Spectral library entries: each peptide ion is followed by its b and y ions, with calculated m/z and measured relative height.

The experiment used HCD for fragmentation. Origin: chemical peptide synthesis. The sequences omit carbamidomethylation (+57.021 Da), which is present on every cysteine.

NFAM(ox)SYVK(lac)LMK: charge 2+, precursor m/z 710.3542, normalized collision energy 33
147.113	46	y1
262.119	100	b2
278.153	36	y2
333.156	62	b3
391.237	36	y3
480.191	5	b4
544.280	7	y8 2+
591.353	61	y4
690.422	41	y5
853.485	33	y6
940.517	88	y7
1087.553	33	y8
1158.590	36	y9

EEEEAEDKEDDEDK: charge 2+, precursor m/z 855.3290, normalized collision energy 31
147.113	69	y1
259.092	81	b2
262.140	100	y2
388.135	21	b3
391.182	21	y3
439.691	1	y7 2+
497.204	2	y8 2+
506.209	26	y4
517.178	9	b4
588.215	3	b5
597.244	24	y10 2+
621.236	36	y5
661.765	18	y11 2+
726.286	59	y12 2+
750.279	36	y6
782.276	2	b13 2+
790.808	24	y13 2+
832.284	5	b7
878.374	30	y7
993.401	33	y8
1089.422	6	b9
1122.443	23	y9
1193.480	47	y10
1204.449	8	b10
1319.476	22	b11
1322.523	26	y11
1448.518	3	b12
1451.566	12	y12
1563.545	8	b13

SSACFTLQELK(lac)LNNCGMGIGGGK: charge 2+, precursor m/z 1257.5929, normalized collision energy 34
147.113	39	y1
204.134	31	y2
318.177	100	y4
488.283	56	y6
676.345	31	y8

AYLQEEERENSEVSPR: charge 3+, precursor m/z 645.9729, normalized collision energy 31
175.119	100	y1
235.108	24	b2
272.172	5	y2
348.192	3	b3
458.272	11	y4
459.220	2	y8 2+
537.270	13	y9 2+
587.315	1	y5
601.792	2	y10 2+
605.293	8	b5
666.313	4	y11 2+
730.834	29	y12 2+
794.864	20	y13 2+
851.406	17	y14 2+
932.937	7	y15 2+

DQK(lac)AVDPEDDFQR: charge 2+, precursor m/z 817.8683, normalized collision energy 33
175.119	20	y1
244.093	12	b2
303.178	2	y2
444.209	35	b3
450.246	13	y3
515.246	12	b4
565.273	10	y4
614.314	3	b5
680.300	5	y5
906.395	100	y7
1021.422	27	y8
1120.491	19	y9
1191.528	24	y10
1391.644	6	y11